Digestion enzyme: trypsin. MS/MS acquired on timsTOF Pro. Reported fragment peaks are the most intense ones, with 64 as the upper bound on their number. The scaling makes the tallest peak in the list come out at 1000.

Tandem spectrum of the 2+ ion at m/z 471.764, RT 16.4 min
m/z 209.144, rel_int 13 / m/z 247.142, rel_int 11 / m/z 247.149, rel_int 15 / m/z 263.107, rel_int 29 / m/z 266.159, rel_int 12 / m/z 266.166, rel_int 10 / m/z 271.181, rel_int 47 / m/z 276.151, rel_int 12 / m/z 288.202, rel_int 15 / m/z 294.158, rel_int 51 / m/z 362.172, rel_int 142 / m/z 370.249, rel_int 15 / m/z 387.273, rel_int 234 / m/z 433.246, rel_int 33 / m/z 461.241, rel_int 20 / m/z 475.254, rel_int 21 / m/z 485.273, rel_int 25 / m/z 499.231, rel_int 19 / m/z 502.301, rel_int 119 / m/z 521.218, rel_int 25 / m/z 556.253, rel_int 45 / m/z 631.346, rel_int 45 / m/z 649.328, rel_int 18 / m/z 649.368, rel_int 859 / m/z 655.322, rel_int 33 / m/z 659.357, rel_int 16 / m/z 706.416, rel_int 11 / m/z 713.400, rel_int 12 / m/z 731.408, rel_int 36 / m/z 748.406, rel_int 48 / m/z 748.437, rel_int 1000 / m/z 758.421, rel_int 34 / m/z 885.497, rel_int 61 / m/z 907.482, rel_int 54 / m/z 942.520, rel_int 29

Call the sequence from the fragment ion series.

The neutral mass of the precursor (m/z 471.764, 2+) is 941.513 Da.

y ladder, read from the C-terminal end, beginning with water plus a proton (19.018):
y2 288.202: +269.184 = perhaps L/I + R (order unknown)
y3 387.273: +99.071 = V
y4 502.301: +115.028 = D
y5 649.368: +147.067 = F
y6 748.437: +99.069 = V
y7 885.497: +137.060 = H
Gap from the last y ion to MH+: 57.02 = G

b series from the N-terminal end, starting value H+ (1.007):
b(n) 294.158: +293.151 = perhaps H + R (order unknown)
b(n) 556.253: +262.095 = perhaps D + F, or M + M (order unknown)
b(n) 655.322: +99.069 = V
Delta mass, final b ion to full peptide (MH+ minus water): 269.19 = perhaps L/I + R (order unknown)

Result: GHVFDV(269.184 Da), incomplete where a mass is shown.

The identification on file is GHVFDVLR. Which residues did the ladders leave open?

- LR: calculated 269.185, observed 269.184
Calculated mass 941.508 Da; observed 941.513 Da.

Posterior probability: 99%
Fragment assignments: 266.159 a3, 271.181 y2-NH3, 288.202 y2, 294.158 b3, 362.172 internal VFD, 370.249 y3-NH3, 387.273 y3, 461.241 internal VFDV, 475.254 internal FDVL, 485.273 y4-NH3, 499.231 internal HVFD, 502.301 y4, 556.253 b5, 649.368 y5, 655.322 b6, 731.408 y6-NH3, 748.437 y6, 885.497 y7, 942.520 precursor